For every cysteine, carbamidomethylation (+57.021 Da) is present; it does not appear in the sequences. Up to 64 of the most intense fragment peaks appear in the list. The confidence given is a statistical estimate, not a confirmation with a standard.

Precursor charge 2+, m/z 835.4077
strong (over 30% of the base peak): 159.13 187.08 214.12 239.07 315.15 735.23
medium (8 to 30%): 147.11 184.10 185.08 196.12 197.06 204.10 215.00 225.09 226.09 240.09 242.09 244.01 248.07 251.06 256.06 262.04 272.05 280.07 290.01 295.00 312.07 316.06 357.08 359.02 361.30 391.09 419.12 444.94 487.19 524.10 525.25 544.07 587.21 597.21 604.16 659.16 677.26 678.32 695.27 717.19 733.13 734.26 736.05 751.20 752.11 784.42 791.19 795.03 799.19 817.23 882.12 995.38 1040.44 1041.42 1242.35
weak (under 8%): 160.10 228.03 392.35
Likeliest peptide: SVQISDSSDFNELTK
Certainty: 0.99
Explained intensity: 27%
Cleavages seen: 8 of 14
From protein: Trypsin, putative (VC_1649, Q9KRJ1)
Protein positions: 137-151
Order not fixed by the main ion series: S1-V2, I4-D6, S8-F10, N11-E12
Labelled peaks: y1 (147.11); a2 (159.13); b2 (187.08); y2 (248.07); b3 (315.15); y3 (361.30); a5 (487.19); y5 (604.16); y12(2+) (678.32); b7 (717.19); y9 (1040.44)

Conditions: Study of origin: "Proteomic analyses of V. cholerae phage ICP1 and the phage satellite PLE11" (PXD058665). The study covers Vibrio cholerae O1 biovar El Tor str. N16961 and Vibrio phage ICP1_2006_E. Experimental condition: strain: ICP1_2006_Dha_E deltaCRISPR deltacas2-3; material: purified ICP1 virions; genotype: PLE-negative host; treatment: infection with ICP1_2006_Dha_E deltaCRISPR deltacas2-3 at MOI 2.5. Protease: trypsin. Fragmentation by HCD; spectra measured on Orbitrap Fusion Lumos. The fragment scans are low resolution (about ±0.5 m/z).